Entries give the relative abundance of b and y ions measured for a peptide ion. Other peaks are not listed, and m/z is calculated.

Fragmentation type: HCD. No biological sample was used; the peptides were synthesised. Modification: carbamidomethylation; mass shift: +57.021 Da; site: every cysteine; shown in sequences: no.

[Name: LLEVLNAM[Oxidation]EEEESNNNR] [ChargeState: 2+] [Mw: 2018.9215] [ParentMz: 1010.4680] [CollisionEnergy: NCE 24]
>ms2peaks
227.18  25 (b2)
356.22  56 (b3)
403.20  18 (y3)
455.29  55 (b4)
568.37  25 (b5)
604.28  35 (y5)
733.32  40 (y6)
753.45  22 (b7)
783.33  24 (y13²⁺)
832.86  31 (y14²⁺)
862.36  24 (y7)
991.41  29 (y8)
1120.45  25 (y9)
1267.49  89 (y10)
1338.52  53 (y11)
1452.57  100 (y12)
1565.65  47 (y13)

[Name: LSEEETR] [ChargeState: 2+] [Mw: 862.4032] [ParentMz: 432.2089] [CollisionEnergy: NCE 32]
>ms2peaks
175.12  29 (y1)
201.12  14 (b2)
276.17  28 (y2)
405.21  12 (y3)
534.25  27 (y4)
663.29  50 (y5)
750.33  100 (y6)

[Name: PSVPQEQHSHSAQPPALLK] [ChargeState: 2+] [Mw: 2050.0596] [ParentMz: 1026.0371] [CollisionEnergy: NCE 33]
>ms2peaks
147.11  5 (y1)
185.09  8 (b2)
260.20  7 (y2)
284.16  6 (b3)
373.28  8 (y3)
444.32  1 (y4)
541.37  15 (y5)
638.31  4 (b6)
638.42  100 (y6)
707.33  11 (b13²⁺)
755.86  9 (b14²⁺)
804.38  2 (b15²⁺)
835.93  2 (y15²⁺)
837.52  2 (y8)
839.90  10 (b16²⁺)
884.46  54 (y16²⁺)
896.44  7 (b17²⁺)
903.43  8 (b8)
924.55  10 (y9)
933.99  5 (y17²⁺)
990.46  3 (b9)
1061.61  7 (y10)
1127.52  2 (b10)
1148.64  10 (y11)
1214.55  3 (b11)
1285.70  12 (y12)
1413.65  21 (b13)
1767.91  2 (y16)

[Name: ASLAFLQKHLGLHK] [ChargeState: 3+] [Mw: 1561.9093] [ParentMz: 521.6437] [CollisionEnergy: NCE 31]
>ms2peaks
147.11  27 (y1)
159.08  17 (b2)
272.16  14 (b3)
284.17  8 (y2)
343.20  7 (b4)
416.76  2 (y7²⁺)
454.28  9 (y4)
480.79  3 (y8²⁺)
490.27  3 (b5)
537.33  24 (y9²⁺)
567.36  7 (y5)
610.87  59 (y10²⁺)
646.39  100 (y11²⁺)
702.93  42 (y12²⁺)
704.42  14 (y6)
708.91  3 (b13²⁺)
746.44  24 (y13²⁺)
832.52  7 (y7)
960.57  5 (y8)
1073.66  2 (y9)

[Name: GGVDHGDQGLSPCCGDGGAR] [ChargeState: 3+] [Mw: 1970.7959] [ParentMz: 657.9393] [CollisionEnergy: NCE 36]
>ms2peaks
175.12  12 (y1)
303.18  2 (y3)
319.63  1 (b7²⁺)
346.64  2 (y7²⁺)
360.20  74 (y4)
426.66  10 (y8²⁺)
466.20  16 (b5)
475.18  68 (y9²⁺)
512.23  2 (b11²⁺)
518.70  8 (y10²⁺)
523.23  8 (b6)
532.25  41 (y6)
638.25  17 (b7)
692.28  70 (y7)
749.30  1 (b15²⁺)
766.31  17 (b8)
823.33  56 (b9)
852.31  66 (y8)
936.42  23 (b10)
949.36  100 (y9)
1023.45  20 (b11)
1036.39  21 (y10)